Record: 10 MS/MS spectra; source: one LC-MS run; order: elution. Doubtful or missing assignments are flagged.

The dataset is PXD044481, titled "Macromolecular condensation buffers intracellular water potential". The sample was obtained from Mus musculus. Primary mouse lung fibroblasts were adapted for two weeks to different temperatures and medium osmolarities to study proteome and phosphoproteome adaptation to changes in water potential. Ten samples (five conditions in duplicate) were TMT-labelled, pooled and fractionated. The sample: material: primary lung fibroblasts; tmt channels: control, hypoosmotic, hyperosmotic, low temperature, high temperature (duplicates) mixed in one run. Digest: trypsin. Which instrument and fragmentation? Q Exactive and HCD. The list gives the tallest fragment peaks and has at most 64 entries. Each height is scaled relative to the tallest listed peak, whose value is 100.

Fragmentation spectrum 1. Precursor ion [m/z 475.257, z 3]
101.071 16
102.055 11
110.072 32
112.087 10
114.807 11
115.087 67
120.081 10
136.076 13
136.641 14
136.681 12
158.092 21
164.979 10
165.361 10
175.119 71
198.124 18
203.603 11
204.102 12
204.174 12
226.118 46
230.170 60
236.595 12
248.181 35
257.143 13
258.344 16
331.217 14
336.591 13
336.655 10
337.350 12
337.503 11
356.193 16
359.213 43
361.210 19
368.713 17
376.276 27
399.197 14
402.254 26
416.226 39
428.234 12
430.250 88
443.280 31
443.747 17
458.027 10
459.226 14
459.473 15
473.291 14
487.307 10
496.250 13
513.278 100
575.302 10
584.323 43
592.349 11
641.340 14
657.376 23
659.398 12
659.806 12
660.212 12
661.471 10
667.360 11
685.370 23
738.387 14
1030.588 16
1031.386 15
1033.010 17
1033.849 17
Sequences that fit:
1. [TMT6plex]-EAPGTPQPPGSR as its M+1 isotope - 99%
Mods: a TMT 6/10/11-plex tag on the N-terminus
What each peak is: 513.278 (y5+) | 430.250 (b2+) | 175.119 (y1+) | 230.170 (intact tag) | 226.118 (internal-APG) | 359.213 (b1+) | 584.323 (b4+) | 416.226 (y4+) | 402.254 (a2+) | 657.376 (a5+) | 685.370 (b5+) | 158.092 (y1-NH3+) | 101.071 (imm(Q)) | 399.197 (y4-NH3+) | 331.217 (a1+) | 641.340 (y6+) | 738.387 (y7+) | 257.143 (y5++) | 496.250 (y5-NH3+) | 667.360 (b5-H2O+) | 102.055 (imm(E)) | 112.087 (imm(R-NH3))

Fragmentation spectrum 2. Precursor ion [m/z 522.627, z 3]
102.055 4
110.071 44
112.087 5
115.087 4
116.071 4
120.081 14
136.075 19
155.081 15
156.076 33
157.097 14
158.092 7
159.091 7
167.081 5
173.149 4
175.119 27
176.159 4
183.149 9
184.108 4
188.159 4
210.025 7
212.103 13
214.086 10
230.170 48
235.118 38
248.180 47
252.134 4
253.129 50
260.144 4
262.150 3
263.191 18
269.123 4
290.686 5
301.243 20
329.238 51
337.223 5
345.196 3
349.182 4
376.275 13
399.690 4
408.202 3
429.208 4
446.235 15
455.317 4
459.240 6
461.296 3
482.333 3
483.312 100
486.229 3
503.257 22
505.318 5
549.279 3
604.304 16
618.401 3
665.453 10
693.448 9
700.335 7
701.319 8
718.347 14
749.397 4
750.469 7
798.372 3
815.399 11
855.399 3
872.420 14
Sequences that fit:
1. [TMT6plex]-VPGPIGPNTGPSSR as its M+1 isotope - 99%
Mods: a TMT 6/10/11-plex tag on the N-terminus
What each peak is: 483.312 (b3+) | 329.238 (b1+) | 230.170 (intact tag) | 175.119 (y1+) | 503.257 (y5+) | 301.243 (a1+) | 604.304 (y6+) | 155.081 (internal-PG) | 446.235 (y4+) | 718.347 (y7+) | 872.420 (y9+) | 212.103 (internal-PN) | 815.399 (y8+) | 665.453 (a5+) | 693.448 (b5+) | 701.319 (y7-NH3+) | 158.092 (y1-NH3+) | 750.469 (b6+) | 700.335 (y7-H2O+) | 112.087 (imm(R-NH3)) | 429.208 (y4-NH3+) | 349.182 (y3+) | 399.690 (y8-NH3++) | 455.317 (a3+) | 184.108 (internal-PN-CO) | 252.134 (y5++) | 269.123 (internal-GPN) | 262.150 (y2+) | 486.229 (y5-NH3+) | 855.399 (y9-NH3+) | 798.372 (y8-NH3+) | 408.202 (y8++)

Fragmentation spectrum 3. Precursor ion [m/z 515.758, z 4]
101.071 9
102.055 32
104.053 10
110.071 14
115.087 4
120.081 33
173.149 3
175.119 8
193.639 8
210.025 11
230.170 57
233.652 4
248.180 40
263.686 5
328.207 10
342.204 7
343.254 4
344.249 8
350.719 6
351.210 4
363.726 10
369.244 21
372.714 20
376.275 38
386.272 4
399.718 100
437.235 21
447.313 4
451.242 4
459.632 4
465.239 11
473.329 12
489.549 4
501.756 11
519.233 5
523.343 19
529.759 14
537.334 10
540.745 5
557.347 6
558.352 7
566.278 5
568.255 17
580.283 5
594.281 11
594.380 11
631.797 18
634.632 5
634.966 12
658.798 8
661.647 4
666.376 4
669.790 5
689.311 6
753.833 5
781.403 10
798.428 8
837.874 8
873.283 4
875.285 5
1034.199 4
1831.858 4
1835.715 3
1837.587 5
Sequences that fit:
1. [TMT6plex]-RPAEDMEEEQAFK[TMT6plex] + a sodium ion in place of a proton (+21.982 Da) (site open) - 90%
What each peak is: 399.718 (b5++) | 230.170 (intact tag) | 376.275 (y1+) | 120.081 (imm(F)) | 102.055 (imm(E)) | 437.235 (y5++) | 523.343 (y2+) | 631.797 (y8++) | 529.759 (b7++) | 501.756 (y6++) | 594.380 (y3+) | 465.239 (b6++) | 594.281 (b8++) | 781.403 (b5-NH3+) | 537.334 (b3-NH3+) | 104.053 (imm(M)) | 101.071 (imm(Q)) | 193.639 (b1++) | 798.428 (b5+) | 837.874 (y12++) | 342.204 (b4++) | 689.311 (y9++) | 753.833 (y10++) | 566.278 (y7++) | 669.790 (b9++) | 386.272 (b1+) | 233.652 (b2-NH3++) | 666.376 (b4-NH3+)

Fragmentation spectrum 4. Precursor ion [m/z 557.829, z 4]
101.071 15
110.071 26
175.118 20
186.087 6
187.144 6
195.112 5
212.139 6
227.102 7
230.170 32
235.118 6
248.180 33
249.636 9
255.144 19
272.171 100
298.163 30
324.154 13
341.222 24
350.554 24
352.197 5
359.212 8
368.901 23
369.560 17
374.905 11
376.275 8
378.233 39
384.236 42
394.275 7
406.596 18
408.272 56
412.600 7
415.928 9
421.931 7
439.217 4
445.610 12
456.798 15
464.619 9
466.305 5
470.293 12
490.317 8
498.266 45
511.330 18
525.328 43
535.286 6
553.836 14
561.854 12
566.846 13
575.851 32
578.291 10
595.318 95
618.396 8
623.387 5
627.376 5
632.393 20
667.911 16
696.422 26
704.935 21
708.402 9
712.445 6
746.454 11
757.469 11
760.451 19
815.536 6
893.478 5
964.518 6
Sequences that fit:
1. [TMT6plex]-EVK[TMT6plex]PHTLAGQLPPEPR as its M+1 isotope - 99%
Mods: a TMT 6/10/11-plex tag on the N-terminus and a TMT 6/10/11-plex tag on K3
What each peak is: 272.171 (y2+) | 595.318 (y5+) | 408.272 (b3++) | 498.266 (y4+) | 525.328 (b5++) | 384.236 (b6+++) | 575.851 (b6++) | 230.170 (intact tag) | 298.163 (y5++) | 696.422 (b9++) | 110.071 (imm(H)) | 350.554 (b5+++) | 175.118 (y1+) | 632.393 (b7++) | 255.144 (y2-NH3+) | 760.451 (b10++) | 667.911 (b8++) | 456.798 (b4++) | 101.071 (imm(Q)) | 566.846 (b6-H2O++) | 324.154 (internal-PPE) | 445.610 (b8+++) | 578.291 (y5-NH3+) | 249.636 (y4++) | 464.619 (b9+++) | 708.402 (y6+) | 359.212 (b1+) | 227.102 (internal-PE) | 421.931 (b7+++) | 964.518 (y9+) | 235.118 (internal-PH) | 186.087 (internal-GQ) | 815.536 (b3+) | 893.478 (y8+) | 623.387 (b7-H2O++) | 352.197 (internal-HTL) | 195.112 (internal-PP)

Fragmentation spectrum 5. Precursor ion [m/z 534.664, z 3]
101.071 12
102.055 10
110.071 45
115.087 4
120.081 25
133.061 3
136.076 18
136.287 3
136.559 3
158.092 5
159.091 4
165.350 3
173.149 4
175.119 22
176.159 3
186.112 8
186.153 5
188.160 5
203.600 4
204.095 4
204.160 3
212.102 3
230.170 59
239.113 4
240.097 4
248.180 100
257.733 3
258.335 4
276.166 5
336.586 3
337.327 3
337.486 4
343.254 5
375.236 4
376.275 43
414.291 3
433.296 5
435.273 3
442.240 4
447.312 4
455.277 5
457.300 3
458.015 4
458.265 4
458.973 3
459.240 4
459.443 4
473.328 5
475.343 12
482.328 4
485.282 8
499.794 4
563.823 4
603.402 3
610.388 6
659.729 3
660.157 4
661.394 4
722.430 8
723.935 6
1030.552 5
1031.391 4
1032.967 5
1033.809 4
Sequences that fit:
1. [TMT6plex]-LRQLEEQVK[TMT6plex] as its M+1 isotope - 80%
2. another sequence or form - 20%
What each peak is: 230.170 (intact tag) | 376.275 (y1+) | 475.343 (y2+) | 101.071 (imm(Q)) | 102.055 (imm(E)) | 610.388 (b3-NH3+) | 343.254 (b1+) | 499.794 (b6++) | 563.823 (b7++) | 482.328 (b2-NH3+) | 435.273 (b5++) | 603.402 (y3+)

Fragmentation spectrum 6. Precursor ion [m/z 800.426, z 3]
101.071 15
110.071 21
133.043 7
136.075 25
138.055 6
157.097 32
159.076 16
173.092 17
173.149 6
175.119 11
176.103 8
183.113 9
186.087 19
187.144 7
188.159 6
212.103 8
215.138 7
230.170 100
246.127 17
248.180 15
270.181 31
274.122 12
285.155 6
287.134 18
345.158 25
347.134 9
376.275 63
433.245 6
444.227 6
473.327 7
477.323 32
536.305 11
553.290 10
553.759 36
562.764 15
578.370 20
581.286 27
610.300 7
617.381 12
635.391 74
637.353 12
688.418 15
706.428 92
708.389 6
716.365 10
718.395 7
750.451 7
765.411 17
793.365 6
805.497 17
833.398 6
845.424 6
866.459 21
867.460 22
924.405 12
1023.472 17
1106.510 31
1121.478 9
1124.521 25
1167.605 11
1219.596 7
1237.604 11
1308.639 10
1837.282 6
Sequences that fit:
1. C[Carbamidomethyl]LAVHPDMVTIATGQVAGTTK[TMT6plex] - 99%
Mods: carbamidomethylation on C1 and a TMT 6/10/11-plex tag on K21
What each peak is: 230.170 (intact tag) | 706.428 (y5+) | 635.391 (y4+) | 376.275 (y1+) | 553.759 (b10-H2O++) | 477.323 (y2+) | 1106.510 (b10-H2O+) | 581.286 (b5+) | 1124.521 (b10+) | 345.158 (b3+) | 110.071 (imm(H)) | 578.370 (y3+) | 186.087 (internal-GQ) | 287.134 (internal-TGQ) | 1023.472 (b9+) | 246.127 (a2+) | 805.497 (y6+) | 173.092 (internal-AT) | 159.076 (internal-TG) | 562.764 (b10++) | 101.071 (imm(Q)) | 688.418 (y5-H2O+) | 617.381 (y4-H2O+) | 924.405 (b8+) | 274.122 (b2+) | 1237.604 (b11+) | 553.290 (a5+) | 1308.639 (b12+) | 1219.596 (b11-H2O+) | 187.144 (internal-TI-CO) | 133.043 (a1+) | 215.138 (internal-TI) | 610.300 (b11-H2O++) | 285.155 (internal-GQV) | 444.227 (b4+) | 793.365 (b7+)

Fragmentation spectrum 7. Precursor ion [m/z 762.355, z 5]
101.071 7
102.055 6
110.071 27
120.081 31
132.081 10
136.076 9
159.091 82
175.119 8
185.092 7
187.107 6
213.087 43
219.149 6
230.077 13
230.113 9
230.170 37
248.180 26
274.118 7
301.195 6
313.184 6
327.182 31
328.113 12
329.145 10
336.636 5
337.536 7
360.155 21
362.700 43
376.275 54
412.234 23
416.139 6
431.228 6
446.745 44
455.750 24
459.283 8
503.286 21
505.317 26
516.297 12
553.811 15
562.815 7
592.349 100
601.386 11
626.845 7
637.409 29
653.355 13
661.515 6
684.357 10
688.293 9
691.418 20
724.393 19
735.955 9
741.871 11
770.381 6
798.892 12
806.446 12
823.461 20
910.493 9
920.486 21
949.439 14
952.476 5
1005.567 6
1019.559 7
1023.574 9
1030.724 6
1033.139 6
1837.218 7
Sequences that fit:
1. [TMT6plex]-ASAGHAVSITQDDGGADDWETDPDFVNDVSEK[TMT6plex] as its M+1 isotope - 98%
Mods: a TMT 6/10/11-plex tag on the N-terminus and a TMT 6/10/11-plex tag on K32
What each peak is: 592.349 (y3+) | 159.091 (imm(W)) | 376.275 (y1+) | 446.745 (b8-H2O++) | 213.087 (internal-DP) | 362.700 (b6++) | 230.170 (intact tag) | 327.182 (b5++) | 120.081 (imm(F)) | 110.071 (imm(H)) | 505.317 (y2+) | 455.750 (b8++) | 412.234 (b7++) | 360.155 (internal-PDF) | 920.486 (y6+) | 503.286 (b9-H2O++) | 823.461 (b7+) | 691.418 (y4+) | 724.393 (b6+) | 553.811 (b10-H2O++) | 949.439 (b18++) | 230.077 (internal-ND) | 653.355 (b5+) | 806.446 (y5+) | 328.113 (internal-DPD) | 516.297 (b4+) | 798.892 (b15++) | 741.871 (b13++) | 329.145 (internal-VND) | 684.357 (b12++) | 910.493 (b8+) | 1023.574 (b9+) | 688.293 (internal-PDFVND) | 230.113 (internal-TQ) | 185.092 (internal-DP-CO) | 562.815 (b10++) | 101.071 (imm(Q)) | 1019.559 (y7+) | 626.845 (b11++) | 187.107 (internal-VS) | 1005.567 (b9-H2O+) | 102.055 (imm(E)) | 416.139 (internal-QDDG) | 770.381 (b14++)

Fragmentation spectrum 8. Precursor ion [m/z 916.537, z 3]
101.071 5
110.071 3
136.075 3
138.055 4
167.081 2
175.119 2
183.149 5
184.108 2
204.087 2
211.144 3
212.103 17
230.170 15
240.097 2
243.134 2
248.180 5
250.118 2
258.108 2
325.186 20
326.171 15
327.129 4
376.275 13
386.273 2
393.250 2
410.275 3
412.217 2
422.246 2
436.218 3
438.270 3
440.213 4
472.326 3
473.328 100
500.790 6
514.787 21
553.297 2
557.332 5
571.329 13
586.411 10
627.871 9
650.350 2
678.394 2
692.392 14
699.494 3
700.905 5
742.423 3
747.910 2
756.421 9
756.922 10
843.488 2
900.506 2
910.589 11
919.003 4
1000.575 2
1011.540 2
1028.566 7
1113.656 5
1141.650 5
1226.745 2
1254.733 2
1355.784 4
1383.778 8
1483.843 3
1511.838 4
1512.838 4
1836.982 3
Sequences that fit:
1. [TMT6plex]-RITNEGQILEQPLDPNLIPK[TMT6plex] as its M+1 isotope - 99%
Mods: a TMT 6/10/11-plex tag on the N-terminus and a TMT 6/10/11-plex tag on K20
What each peak is: 473.328 (y2+) | 514.787 (b7++) | 325.186 (internal-PNL) | 212.103 (internal-PN) | 230.170 (intact tag) | 326.171 (internal-PLD) | 692.392 (b10++) | 571.329 (b8++) | 376.275 (y1+) | 910.589 (y6+) | 756.922 (b11++ isotope) | 586.411 (y3+) | 627.871 (b9++) | 756.421 (b11++) | 1383.778 (b10+) | 1028.566 (b7+) | 1113.656 (a8+) | 101.071 (imm(Q)) | 1141.650 (b8+) | 183.149 (internal-PL-CO) | 1512.838 (b11+ isotope) | 919.003 (b14++) | 1511.838 (b11+) | 440.213 (internal-LDPN) | 1355.784 (a10+) | 327.129 (internal-DPN) | 1836.982 (b14+) | 1483.843 (a11+) | 438.270 (internal-PNLI) | 211.144 (internal-PL) | 699.494 (y4+) | 843.488 (b5+) | 1254.733 (b9+) | 650.350 (internal-PLDPNL) | 1011.540 (b7-NH3+) | 1226.745 (a9+) | 1000.575 (a7+) | 243.134 (internal-LE) | 386.273 (b1+) | 258.108 (internal-EQ) | 900.506 (b6+) | 747.910 (b11-NH3++) | 422.246 (b5++) | 184.108 (internal-PN-CO) | 240.097 (internal-EQ-H2O)

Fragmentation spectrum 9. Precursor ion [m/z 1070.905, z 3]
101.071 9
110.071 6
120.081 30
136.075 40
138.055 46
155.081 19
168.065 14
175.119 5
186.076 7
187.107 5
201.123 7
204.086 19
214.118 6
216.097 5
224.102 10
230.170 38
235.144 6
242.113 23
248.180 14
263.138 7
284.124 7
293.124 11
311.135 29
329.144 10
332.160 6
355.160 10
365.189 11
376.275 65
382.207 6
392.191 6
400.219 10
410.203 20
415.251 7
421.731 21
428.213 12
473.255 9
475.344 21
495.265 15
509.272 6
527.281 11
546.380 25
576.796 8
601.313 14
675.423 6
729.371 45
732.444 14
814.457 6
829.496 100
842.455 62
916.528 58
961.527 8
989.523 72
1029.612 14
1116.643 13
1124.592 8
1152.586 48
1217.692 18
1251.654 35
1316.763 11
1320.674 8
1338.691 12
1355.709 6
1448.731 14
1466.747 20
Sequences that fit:
1. [TMT6plex]-NEQQLFYVSQPGSSVVTSLSPGEAVK[TMT6plex] as its M+1 isotope - 99%
Mods: a TMT 6/10/11-plex tag on the N-terminus and a TMT 6/10/11-plex tag on K26
What each peak is: 829.496 (y6+) | 989.523 (b6+) | 376.275 (y1+) | 842.455 (b5+) | 916.528 (y7+) | 1152.586 (b7+) | 729.371 (b4+) | 136.075 (imm(Y)) | 230.170 (intact tag) | 1251.654 (b8+) | 120.081 (imm(F)) | 546.380 (y3+) | 242.113 (internal-PGS) | 475.344 (y2+) | 1466.747 (b10+) | 155.081 (internal-PG) | 1217.692 (y10+) | 1448.731 (b10-H2O+) | 601.313 (b3+) | 1029.612 (y8+) | 732.444 (y5+) | 1116.643 (y9+) | 428.213 (internal-PGSSV) | 1338.691 (b9+) | 1316.763 (y11+) | 527.281 (internal-PGSSVV) | 224.102 (internal-PGS-H2O) | 329.144 (internal-PGSS) | 355.160 (internal-PGEA) | 473.255 (b2+) | 101.071 (imm(Q)) | 1124.592 (a7+) | 1320.674 (b9-H2O+) | 961.527 (a6+) | 415.251 (y6++) | 284.124 (internal-PGE) | 263.138 (internal-YV) | 201.123 (internal-VT) | 235.144 (internal-YV-CO) | 814.457 (a5+) | 675.423 (y4+) | 187.107 (internal-VS) | 216.097 (internal-SQ)

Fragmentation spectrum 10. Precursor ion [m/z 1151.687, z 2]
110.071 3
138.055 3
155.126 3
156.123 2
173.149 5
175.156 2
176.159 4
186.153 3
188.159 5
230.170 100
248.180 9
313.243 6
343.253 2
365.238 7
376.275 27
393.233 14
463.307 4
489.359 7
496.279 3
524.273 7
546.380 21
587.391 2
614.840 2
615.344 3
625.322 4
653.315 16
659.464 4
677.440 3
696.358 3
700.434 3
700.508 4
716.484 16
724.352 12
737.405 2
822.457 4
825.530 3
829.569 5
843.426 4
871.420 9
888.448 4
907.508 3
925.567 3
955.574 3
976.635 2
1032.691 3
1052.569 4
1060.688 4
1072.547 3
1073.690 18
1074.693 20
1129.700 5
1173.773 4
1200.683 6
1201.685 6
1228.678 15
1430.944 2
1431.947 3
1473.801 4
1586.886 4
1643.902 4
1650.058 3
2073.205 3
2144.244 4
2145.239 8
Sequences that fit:
1. [TMT6plex]-YMEAFK[TMT6plex]PFLGIGLK[TMT6plex] as its M+1 isotope - 99%
Mods: a TMT 6/10/11-plex tag on the N-terminus, a TMT 6/10/11-plex tag on K6 and a TMT 6/10/11-plex tag on K14
What each peak is: 230.170 (intact tag) | 376.275 (y1+) | 546.380 (y3+) | 1074.693 (y8+ isotope) | 1073.690 (y8+) | 653.315 (b3+) | 716.484 (y5+) | 1228.678 (b6+) | 393.233 (b1+) | 724.352 (b4+) | 871.420 (b5+) | 524.273 (b2+) | 489.359 (y2+) | 365.238 (a1+) | 1201.685 (a6+ isotope) | 1200.683 (a6+) | 829.569 (y6+) | 659.464 (y4+) | 625.322 (a3+) | 843.426 (a5+) | 696.358 (a4+) | 1431.947 (y9+ isotope) | 496.279 (a2+) | 1430.944 (y9+) | 976.635 (y7+)